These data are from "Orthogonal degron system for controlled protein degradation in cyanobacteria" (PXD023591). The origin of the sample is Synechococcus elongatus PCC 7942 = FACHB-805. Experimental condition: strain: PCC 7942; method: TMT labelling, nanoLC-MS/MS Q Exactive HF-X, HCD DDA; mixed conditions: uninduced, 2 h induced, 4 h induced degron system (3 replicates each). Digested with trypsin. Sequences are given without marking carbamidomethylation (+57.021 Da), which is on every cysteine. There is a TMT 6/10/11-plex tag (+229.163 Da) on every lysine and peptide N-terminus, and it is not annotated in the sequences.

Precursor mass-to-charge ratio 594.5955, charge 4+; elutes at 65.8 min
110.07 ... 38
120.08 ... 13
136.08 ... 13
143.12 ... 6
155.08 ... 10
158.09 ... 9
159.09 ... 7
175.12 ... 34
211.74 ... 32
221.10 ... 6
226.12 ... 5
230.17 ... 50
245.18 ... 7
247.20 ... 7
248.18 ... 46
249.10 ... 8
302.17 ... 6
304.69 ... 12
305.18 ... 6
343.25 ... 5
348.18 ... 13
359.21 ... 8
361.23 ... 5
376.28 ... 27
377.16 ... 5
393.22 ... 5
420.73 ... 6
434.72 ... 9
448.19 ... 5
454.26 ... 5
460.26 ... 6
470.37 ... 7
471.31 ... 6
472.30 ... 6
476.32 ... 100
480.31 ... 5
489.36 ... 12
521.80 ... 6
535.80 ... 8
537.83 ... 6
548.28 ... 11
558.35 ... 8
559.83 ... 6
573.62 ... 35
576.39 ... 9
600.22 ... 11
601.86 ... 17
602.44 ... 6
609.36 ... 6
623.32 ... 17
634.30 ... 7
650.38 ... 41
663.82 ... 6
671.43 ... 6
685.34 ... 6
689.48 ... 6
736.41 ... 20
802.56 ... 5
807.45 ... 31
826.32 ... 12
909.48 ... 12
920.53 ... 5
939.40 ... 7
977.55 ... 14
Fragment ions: y1 at 376.28; y8²⁺ at 537.83; y10²⁺ at 601.86; y11²⁺ at 650.38; b1 at 359.21; b2 at 460.26; b3 at 623.32; b4 at 736.41; b5 at 807.45; b6 at 920.53; b7 at 977.55; int. PGA at 226.12; immonium Y at 136.08; tag ion at 230.17
Suggested sequence: ETYLALGVPGASVAEGVRK
Conf.: near certain, 99%
Runners-up: n/a
Chemical formula: C101[13C]8H181N25[15N]2O31 | Monoisotopic mass: 2374.3626 Da | Error: -4.1 ppm | Backbone bonds with an ion: 11 of 18